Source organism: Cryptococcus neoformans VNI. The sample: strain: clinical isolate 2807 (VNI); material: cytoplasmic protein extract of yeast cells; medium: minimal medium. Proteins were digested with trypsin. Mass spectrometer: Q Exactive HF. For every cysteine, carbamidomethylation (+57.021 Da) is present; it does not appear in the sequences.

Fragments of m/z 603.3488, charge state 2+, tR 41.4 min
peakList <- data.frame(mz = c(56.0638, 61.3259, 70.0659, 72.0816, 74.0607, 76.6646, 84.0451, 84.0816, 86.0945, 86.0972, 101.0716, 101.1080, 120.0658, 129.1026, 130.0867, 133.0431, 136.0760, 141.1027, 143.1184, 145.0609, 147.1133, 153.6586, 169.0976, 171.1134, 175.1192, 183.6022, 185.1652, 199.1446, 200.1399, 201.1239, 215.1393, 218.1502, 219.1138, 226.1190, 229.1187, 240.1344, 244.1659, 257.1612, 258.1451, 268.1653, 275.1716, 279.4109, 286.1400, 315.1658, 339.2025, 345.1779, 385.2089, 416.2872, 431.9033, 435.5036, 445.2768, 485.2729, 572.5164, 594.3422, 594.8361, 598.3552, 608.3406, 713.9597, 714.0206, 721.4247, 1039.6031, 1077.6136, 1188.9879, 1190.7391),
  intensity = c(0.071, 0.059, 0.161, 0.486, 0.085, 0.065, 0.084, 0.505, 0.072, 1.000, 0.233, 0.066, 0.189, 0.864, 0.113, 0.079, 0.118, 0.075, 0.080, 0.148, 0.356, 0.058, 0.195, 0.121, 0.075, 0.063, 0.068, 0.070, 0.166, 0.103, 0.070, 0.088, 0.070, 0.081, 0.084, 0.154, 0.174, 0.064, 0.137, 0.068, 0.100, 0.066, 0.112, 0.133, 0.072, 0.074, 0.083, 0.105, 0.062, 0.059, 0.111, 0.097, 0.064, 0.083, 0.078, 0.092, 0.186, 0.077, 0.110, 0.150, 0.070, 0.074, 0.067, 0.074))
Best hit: KADAVIYGIQK
ID confidence: 99%
Elemental formula: C55H92N14O16
Cleavages seen: 7 of 10
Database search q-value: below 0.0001
Source protein: Transcription elongation factor SPT6 (CNAG_03950, J9VP49)
Residues: 953-963
Taxon: Cryptococcus neoformans
Neutral mass: 1204.683 Da
Interpreted peaks: imm(V) at 72.0816, imm(Q-NH3) at 84.0451, imm(K-NH3) at 84.0816, imm(L/I) at 86.0972, imm(Q) at 101.0716, a1 at 101.1080, y1-H2O at 129.1026, y1-NH3 at 130.0867, imm(Y) at 136.0760, y1 at 147.1133, b2 at 200.1399, y2-H2O at 257.1612, y2-NH3 at 258.1451, y2 at 275.1716, internal-DAV at 286.1400, b3 at 315.1658, y4 at 445.2768, b5 at 485.2729, precursor-H2O^2 at 594.3422, precursor-NH3^2 at 594.8361, b6 at 598.3552, y5 at 608.3406, y6 at 721.4247